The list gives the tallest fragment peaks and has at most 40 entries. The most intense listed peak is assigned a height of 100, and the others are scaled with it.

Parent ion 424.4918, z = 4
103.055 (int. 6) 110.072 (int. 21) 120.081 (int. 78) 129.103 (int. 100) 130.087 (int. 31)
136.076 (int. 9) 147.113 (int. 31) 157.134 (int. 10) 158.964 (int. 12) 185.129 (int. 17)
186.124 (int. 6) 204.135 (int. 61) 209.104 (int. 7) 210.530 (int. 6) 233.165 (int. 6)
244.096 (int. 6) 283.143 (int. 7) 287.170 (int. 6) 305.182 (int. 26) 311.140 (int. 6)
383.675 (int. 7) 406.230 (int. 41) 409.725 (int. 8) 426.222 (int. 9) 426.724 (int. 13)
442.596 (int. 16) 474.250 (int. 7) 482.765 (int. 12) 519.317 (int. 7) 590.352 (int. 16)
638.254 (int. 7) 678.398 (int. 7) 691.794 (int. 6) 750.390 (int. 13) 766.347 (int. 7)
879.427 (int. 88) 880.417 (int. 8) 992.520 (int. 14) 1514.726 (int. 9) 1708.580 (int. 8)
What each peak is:
y1	147.11
y2	204.14
y3	305.18
y4	406.23
y5	519.32
y6	590.35
b7	750.39
b8	879.43
b9	992.52
y1-H2O	129.10
y1-NH3	130.09
y2-H2O	186.12
y3-H2O	287.17
internal LA-CO	157.13
internal LA	185.13
internal AH	209.10
imm. H	110.07
Possible sequences: {"LKDAHANEILALTTGK": "99%"}
Molecular formula: C74H127N21O24
Calculated mass: 1693.9363 Da
Error: +1.1 ppm
Intensity explained: 66%
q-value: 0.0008
Measured neutral mass: 1693.938 Da
Residues whose order the peaks leave open: L1-N7

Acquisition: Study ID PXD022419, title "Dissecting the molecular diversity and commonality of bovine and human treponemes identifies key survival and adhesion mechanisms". The sample: material: cell pellet. Protease used: trypsin. MS used: Q Exactive.